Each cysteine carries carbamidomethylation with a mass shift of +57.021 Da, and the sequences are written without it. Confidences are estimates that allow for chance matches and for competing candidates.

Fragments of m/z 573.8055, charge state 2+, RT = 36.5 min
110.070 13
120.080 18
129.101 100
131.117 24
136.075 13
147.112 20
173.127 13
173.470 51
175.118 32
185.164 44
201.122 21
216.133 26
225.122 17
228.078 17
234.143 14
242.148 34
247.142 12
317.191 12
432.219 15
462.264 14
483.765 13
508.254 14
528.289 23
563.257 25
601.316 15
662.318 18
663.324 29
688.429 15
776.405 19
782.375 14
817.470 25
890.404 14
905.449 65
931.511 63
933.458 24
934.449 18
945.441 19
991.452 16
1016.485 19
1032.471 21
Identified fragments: y1 = 147.112 | y2 = 234.143 | y6 = 663.324 | y7 = 776.405 | y8 = 905.449 | b2 = 242.148 | y1-H2O = 129.101 | y2-H2O = 216.133 | y9-NH3 = 1016.485 | y9-H2O++ = 508.254 | b2-NH3 = 225.122
Potential peptides:
1. LQELDQSVSK, probability 0.99
PTMs: none; Molecular formula: C48H83N13O19; Theoretical neutral mass: 1145.5928 Da; Mass error: +3.2 ppm; Intensity explained: 36%; Source protein: tRNA selenocysteine-associated protein 1 (ROHU_000639, A0A498P5M4); Protein positions: 66-75; Taxon: Labeo rohita; Measured neutral mass: 1145.596 Da; Residues the ladder does not order: L1-Q2, D5-V8
Probable second peptide in the scan: SKNEILSSIR (2+, m/z 573.83): y1 = 175.118 | y4 = 462.264 | y6 = 688.429 | y7 = 817.470 | y8 = 931.511

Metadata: The sample comes from Labeo rohita. Digestion: trypsin. These are HCD spectra acquired on Orbitrap Fusion.